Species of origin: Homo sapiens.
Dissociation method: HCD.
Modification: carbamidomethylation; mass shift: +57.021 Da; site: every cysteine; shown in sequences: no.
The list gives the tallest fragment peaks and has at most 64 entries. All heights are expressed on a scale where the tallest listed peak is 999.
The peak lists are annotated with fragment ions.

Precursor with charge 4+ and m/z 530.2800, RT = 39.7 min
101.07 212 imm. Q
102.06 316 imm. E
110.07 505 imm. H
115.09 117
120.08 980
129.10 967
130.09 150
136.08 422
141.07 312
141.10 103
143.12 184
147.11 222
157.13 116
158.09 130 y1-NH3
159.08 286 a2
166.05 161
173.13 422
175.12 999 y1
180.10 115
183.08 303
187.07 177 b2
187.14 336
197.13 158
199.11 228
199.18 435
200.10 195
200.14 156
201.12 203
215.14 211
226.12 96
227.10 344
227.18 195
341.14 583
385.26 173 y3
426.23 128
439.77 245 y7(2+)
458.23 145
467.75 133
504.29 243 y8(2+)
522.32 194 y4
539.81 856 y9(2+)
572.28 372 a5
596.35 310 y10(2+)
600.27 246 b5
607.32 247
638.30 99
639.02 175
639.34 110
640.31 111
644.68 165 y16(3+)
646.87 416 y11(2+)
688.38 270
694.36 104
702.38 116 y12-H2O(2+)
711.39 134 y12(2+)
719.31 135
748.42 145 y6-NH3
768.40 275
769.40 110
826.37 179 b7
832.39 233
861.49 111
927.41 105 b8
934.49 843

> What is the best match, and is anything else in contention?
GEQREPETLAEISRHPLR
Probability: 99%
Lower-ranked matches: none

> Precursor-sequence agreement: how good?
m/z (calc) = 530.2817; error = -3.2 ppm.